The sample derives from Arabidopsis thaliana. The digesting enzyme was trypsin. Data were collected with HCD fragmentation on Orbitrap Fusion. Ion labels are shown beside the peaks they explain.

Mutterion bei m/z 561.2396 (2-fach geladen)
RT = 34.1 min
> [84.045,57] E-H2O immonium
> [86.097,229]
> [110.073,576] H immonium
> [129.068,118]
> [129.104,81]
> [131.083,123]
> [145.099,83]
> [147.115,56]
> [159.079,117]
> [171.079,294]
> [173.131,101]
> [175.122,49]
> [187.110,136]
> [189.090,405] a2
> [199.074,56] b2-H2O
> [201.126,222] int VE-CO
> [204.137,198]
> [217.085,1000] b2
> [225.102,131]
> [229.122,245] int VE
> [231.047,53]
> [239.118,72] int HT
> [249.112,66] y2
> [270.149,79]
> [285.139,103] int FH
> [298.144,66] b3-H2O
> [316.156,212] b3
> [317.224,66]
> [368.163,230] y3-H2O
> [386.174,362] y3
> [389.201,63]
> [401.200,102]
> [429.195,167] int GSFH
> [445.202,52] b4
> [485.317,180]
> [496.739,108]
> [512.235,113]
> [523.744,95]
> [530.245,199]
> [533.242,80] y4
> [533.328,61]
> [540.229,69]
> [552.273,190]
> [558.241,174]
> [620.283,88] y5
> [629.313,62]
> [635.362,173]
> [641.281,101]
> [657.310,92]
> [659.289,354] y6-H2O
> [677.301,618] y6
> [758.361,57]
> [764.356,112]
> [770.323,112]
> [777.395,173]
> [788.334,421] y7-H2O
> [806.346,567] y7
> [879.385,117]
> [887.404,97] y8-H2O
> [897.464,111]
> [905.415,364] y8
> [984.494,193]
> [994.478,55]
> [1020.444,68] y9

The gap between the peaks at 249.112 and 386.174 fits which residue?
Between the peaks lies a gap of 137.062, matching histidine (H), for which the residue mass is 137.059.

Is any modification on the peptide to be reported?
No, none.

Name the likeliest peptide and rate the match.
TDVEGSFHTE (prob. 99%)

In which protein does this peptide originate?
6-phosphogluconate dehydrogenase, decarboxylating 2 (PGD2, Q9FWA3), residues 467 to 476.

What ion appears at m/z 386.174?
What appears at m/z 386.174 is y3, namely the last 3 residues (HTE), charge 1+.

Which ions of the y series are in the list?
y2, y3, y4, y5, y6, y7, y8 and y9.

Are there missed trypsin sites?
No, none.